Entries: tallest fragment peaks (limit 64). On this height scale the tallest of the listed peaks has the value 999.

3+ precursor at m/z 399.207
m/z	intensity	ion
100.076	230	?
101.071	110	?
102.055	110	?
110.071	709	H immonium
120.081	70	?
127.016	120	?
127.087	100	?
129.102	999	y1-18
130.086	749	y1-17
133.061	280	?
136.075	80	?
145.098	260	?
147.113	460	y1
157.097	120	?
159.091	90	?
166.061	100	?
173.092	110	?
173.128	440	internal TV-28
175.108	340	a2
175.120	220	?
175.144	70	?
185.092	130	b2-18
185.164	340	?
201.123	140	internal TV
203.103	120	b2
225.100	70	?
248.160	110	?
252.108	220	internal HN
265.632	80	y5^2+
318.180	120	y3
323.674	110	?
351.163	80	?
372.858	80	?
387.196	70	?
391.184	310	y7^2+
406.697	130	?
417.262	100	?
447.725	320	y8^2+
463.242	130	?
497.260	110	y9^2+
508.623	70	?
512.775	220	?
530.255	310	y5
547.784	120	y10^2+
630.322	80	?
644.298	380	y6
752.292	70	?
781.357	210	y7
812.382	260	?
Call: TTVIHNPDGNK
How sure: 99%
Next best: none close
Mods: none
Chemical formula: C50H82N16O18
Bonds covered: 8 of 10
Precursor neutral mass: 1194.599 Da
Termini: one end was not made by the enzyme
Residues whose order the peaks leave open: P7-D8, G9-N10

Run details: Taxon: Mus musculus. Conditions of this sample: material: brain. Proteins were subjected to digestion with trypsin. Measurements were performed with Q Exactive as the instrument.